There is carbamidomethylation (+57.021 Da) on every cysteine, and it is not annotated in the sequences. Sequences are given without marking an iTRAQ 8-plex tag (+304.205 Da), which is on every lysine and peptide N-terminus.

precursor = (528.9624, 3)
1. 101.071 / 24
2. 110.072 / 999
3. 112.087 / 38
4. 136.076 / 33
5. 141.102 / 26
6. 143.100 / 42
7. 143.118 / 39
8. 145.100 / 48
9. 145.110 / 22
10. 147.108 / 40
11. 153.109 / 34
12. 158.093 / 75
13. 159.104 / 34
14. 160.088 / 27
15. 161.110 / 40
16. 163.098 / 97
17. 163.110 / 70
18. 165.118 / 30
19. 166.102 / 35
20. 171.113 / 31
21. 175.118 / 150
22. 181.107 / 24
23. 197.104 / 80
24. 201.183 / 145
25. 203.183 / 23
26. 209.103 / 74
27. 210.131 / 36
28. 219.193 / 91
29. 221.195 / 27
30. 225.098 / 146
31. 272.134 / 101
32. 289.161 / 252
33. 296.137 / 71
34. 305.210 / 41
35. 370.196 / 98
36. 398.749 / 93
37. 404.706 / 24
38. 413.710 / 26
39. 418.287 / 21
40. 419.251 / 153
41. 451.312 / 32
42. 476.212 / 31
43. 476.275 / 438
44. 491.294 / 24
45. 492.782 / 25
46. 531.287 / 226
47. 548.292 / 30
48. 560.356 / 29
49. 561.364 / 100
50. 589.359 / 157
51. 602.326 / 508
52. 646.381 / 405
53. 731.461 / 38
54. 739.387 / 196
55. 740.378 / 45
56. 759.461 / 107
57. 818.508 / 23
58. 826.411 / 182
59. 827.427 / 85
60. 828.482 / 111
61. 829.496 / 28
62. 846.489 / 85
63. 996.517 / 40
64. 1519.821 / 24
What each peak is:
175.118	y1 +R
289.161	y2 +N
531.287	y4 +LE
602.326	y5 +A
739.387	y6 +H
370.196	y6²⁺
826.411	y7 +S
413.710	y7²⁺
996.517	y9 +GL
419.251	b1 +N
476.275	b2 +G
589.359	b3 +L
646.381	b4 +G
759.461	b5 +L
846.489	b6 +S
158.093	y1-NH3
272.134	y2-NH3
404.706	y7-H2O²⁺
828.482	b6-H2O
561.364	a3
143.118	GL-CO internal
171.113	GL internal
181.107	HA-CO internal
197.104	SH-CO internal
209.103	HA internal
225.098	SH internal
296.137	SHA internal
110.072	immonium H
112.087	immonium R-NH3
305.210	tag ion
First choice: NGLGLSHALENR
ID confidence: very high
PTMs: only the fixed ones
Chemical formula: C60[13C]7H113N22[15N]O21
Monoisotopic mass: 1583.8687 Da
Precursor mass error: -2.1 ppm
Bond coverage: 10 of 11
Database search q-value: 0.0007
From protein: argininosuccinate synthase (PCOR1329_LOCUS53899, A0ABN9V2U3)
Neutral mass: 1583.865 Da

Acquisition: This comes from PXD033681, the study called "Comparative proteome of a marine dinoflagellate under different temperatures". Species sampled: Prorocentrum donghaiense. The protein sample was treated with trypsin for digestion. Tandem mass spectra were obtained on Q Exactive by means of HCD fragmentation.